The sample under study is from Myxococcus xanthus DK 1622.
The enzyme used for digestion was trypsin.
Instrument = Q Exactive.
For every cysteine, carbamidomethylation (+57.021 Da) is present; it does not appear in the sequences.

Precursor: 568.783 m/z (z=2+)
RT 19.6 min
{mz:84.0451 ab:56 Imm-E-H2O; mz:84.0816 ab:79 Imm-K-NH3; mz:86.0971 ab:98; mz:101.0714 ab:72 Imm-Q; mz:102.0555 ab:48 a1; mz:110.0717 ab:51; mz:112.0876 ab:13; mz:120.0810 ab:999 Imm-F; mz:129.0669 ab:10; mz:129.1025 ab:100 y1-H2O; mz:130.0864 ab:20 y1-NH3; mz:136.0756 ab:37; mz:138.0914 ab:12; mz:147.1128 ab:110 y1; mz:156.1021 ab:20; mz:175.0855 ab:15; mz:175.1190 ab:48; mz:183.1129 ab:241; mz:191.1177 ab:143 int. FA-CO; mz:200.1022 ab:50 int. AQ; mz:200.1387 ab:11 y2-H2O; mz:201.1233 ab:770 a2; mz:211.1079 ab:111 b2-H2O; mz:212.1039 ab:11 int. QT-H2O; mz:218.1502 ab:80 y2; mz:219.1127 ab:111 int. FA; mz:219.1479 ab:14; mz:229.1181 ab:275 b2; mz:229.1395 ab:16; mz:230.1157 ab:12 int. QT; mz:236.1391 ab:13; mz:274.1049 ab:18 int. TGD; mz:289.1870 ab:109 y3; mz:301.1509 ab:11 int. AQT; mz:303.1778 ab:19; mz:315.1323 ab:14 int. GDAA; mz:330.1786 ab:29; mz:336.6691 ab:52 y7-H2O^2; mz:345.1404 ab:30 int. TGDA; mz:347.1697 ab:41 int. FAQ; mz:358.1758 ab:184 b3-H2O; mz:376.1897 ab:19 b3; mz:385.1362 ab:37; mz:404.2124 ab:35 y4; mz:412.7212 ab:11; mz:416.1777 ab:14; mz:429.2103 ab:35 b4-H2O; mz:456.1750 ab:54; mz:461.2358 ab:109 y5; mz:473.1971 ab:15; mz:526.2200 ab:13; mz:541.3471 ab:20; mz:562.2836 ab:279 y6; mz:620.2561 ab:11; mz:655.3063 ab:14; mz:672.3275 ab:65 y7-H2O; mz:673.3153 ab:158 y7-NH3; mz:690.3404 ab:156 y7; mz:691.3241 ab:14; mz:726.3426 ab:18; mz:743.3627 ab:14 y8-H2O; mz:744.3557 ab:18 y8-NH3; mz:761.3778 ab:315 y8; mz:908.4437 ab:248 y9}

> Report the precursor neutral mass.
The calculation (m/z − 1.00728) × 2 returns 1135.551 Da.

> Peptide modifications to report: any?
No modification to report.

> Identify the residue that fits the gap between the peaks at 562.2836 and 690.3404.
Difference 128.0568, in line with glutamine (Q) (residue mass 128.0586).

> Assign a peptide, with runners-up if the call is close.
EVFAQTGDAAK
Certainty: very strong, 99%

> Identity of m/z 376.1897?
You are looking at b3 at m/z 376.1897, which corresponds to the first 3 residues (EVF), charge 1+.